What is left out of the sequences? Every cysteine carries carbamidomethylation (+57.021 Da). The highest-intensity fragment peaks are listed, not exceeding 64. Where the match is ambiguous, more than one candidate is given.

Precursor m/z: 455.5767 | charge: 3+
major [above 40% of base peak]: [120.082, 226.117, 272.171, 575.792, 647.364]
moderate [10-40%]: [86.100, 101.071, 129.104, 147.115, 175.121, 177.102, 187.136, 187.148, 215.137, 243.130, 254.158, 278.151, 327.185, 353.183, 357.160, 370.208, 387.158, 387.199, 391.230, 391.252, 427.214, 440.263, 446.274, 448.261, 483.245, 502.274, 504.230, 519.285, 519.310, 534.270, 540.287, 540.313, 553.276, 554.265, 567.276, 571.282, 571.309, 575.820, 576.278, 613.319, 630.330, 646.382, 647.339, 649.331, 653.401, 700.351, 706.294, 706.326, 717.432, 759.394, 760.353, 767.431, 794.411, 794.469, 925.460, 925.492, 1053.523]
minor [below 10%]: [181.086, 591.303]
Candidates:
#1 LTPQMFQQLMK | 0.99
PTMs: none
Molecular formula: C61H101N15O16S2
Monoisotopic mass: 1363.6992 Da
Bonds covered: 9 of 10
Protein: Eukaryotic translation initiation factor 4 gamma 1 (EIF4G1, Q04637)
Protein's organism: Homo sapiens
Measured neutral mass: 1363.708 Da
Residues the ladder does not order: L1-T2
Peak assignments: 147.115 [y1], 278.151 [y2], 391.230 [y3], 519.285 [y4], 647.364 [y5], 794.411 [y6], 925.460 [y7], 1053.523 [y8], 575.792 [y9++], 215.137 [b2], 571.282 [b5], 502.274 [y4-NH3], 630.330 [y5-NH3], 567.276 [y9-NH3++], 553.276 [b5-H2O], 554.265 [b5-NH3], 700.351 [b6-H2O], 357.160 [int. PQM], 370.208 [int. QQL], 101.071 [Imm-Q], 120.082 [Imm-F]

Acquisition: The sample was sourced from Homo sapiens. Conditions of this sample: material: induced pluripotent stem cells; strain: 32R1-P32. Enzyme: trypsin. Instrument | TripleTOF 5600.